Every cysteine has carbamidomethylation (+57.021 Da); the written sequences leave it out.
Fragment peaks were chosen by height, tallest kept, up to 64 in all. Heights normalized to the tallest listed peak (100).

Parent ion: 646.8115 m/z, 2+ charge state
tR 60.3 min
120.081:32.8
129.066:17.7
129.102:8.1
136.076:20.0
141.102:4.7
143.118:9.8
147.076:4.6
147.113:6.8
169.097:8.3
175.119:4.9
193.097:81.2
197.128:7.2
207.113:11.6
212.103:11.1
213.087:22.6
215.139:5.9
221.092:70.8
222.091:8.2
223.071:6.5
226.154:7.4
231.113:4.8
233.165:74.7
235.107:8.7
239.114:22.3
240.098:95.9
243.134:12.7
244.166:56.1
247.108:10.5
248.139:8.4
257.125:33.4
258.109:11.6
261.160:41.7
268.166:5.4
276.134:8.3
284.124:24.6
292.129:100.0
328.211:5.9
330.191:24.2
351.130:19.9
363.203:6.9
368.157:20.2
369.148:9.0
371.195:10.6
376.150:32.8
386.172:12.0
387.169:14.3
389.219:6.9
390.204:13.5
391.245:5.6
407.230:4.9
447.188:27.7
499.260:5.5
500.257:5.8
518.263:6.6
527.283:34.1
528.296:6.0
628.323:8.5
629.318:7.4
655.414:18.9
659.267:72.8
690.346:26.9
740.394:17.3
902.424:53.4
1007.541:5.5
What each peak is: 292.129 b3, 193.097 a2, 659.267 internal PDYPAD, 221.092 b2, 244.166 y2, 902.424 y8, 527.283 y5, 376.150 internal PDY, 447.188 internal DYPA, 690.346 y6, 284.124 internal PAD, 136.076 Y immonium, 129.102 y1-H2O, 226.154 y2-H2O, 147.113 y1, 268.166 internal AVP
Suggested sequence: GYAVPDYPADPK
Conf.: very strong, 99%
PTMs: none
Formula: C60H85N13O19
Calculated monoisotopic mass: 1291.6085 Da
Matched intensity: 46%
Cleavages seen: 7 of 11
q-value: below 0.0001
Protein's organism: Mycobacterium tuberculosis
Measured neutral mass: 1291.608 Da
Stretches of unproven order: G1-Y2, P5-D6, P8-D10

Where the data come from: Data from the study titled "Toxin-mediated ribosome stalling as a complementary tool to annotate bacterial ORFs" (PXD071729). The sample derives from Mycobacterium tuberculosis H37Rv. The protease here was trypsin. The mass spectrometer was Orbitrap Eclipse.